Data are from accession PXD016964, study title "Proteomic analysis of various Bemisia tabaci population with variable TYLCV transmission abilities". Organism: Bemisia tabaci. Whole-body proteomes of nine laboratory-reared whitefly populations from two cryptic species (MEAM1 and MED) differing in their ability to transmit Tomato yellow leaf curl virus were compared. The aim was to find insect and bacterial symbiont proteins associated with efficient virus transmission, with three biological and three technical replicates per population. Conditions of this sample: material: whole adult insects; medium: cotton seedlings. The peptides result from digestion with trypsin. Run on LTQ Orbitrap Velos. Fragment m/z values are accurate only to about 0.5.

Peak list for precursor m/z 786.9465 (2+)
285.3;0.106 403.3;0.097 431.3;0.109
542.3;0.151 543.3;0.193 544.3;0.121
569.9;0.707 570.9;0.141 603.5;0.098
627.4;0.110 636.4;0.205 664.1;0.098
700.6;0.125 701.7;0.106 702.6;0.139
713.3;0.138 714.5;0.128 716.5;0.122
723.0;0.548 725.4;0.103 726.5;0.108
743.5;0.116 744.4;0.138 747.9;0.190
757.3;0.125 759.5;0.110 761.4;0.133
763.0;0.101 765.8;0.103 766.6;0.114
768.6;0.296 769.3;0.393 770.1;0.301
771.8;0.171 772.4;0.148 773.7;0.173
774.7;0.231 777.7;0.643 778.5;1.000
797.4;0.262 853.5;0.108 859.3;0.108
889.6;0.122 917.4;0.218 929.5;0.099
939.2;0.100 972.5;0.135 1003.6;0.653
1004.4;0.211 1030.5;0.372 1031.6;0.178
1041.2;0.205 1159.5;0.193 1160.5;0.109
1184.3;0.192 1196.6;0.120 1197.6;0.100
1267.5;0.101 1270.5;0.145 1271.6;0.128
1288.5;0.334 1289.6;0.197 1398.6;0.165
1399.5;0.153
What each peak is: 917.4 y_8; 1030.5 y_9 +L; 1159.5 y_10 +E; 1288.5 y_11 +E; 723.0 y_12(2+) +R; 543.3 b_4; 542.3 b_9(2+); 1196.6 b_10 +I; 1267.5 b_11 +A; 1398.6 b_12 +M; 777.7 p-H2O(2+); 1031.6 y_9 isotope; 1160.5 y_10 isotope; 1197.6 b_10 isotope; 1289.6 y_11 isotope; 1399.5 b_12 isotope
Leading candidate: KREELSNILIAMR (99%)
Monoisotopic mass: 1571.8817 Da | Precursor mass error: -2.1 ppm | Share of listed intensity explained: 29% | Cleavages seen: 9 of 12 | Order not fixed by the main ion series: S6-L9